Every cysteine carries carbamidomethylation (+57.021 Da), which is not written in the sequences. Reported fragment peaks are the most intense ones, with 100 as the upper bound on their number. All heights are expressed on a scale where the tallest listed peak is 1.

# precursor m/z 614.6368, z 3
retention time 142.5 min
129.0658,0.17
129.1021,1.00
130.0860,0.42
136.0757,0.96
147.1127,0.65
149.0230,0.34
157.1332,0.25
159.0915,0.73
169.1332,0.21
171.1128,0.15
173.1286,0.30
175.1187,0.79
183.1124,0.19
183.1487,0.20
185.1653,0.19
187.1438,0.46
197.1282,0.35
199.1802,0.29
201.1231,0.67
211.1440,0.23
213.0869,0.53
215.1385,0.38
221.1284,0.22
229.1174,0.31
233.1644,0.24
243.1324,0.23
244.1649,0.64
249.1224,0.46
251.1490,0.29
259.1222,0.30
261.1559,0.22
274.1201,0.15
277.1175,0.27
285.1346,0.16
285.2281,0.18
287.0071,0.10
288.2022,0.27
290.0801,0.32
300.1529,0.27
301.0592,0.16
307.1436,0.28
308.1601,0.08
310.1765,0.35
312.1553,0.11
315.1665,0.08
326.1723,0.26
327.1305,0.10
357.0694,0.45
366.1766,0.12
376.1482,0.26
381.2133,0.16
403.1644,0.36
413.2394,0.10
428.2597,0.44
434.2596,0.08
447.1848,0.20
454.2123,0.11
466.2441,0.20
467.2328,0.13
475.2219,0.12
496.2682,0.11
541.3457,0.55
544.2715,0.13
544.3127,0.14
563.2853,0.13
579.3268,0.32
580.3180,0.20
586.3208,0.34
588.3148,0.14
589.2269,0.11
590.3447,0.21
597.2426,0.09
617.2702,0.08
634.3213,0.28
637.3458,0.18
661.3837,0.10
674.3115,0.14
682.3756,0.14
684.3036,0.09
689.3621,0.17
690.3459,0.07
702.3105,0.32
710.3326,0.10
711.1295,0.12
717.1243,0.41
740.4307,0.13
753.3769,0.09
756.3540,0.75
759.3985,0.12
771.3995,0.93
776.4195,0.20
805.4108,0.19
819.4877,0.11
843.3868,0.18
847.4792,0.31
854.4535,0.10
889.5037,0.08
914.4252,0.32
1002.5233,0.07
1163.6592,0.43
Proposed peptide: LGEICELIASPDYAYK
Confidence: very strong, 99%
Precursor mass error: -1.7 ppm
Explained intensity: 22%
Neutral mass: 1840.889 Da
Order not shown by the fragments: L1-G2, C5-E6, P11-D12
What each peak is: 129.10 y1-18 | 130.09 y1-17 | 136.08 imm(Y) | 147.11 y1 | 171.11 b2 | 300.15 b3 | 310.18 y2 | 381.21 y3 | 413.24 b4 | 544.27 y4 | 684.30 b6-18 | 702.31 b6 | 756.35 y6 | 843.39 y7 | 914.43 y8

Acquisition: Sample origin: Schistosoma mansoni. The digest was prepared with trypsin.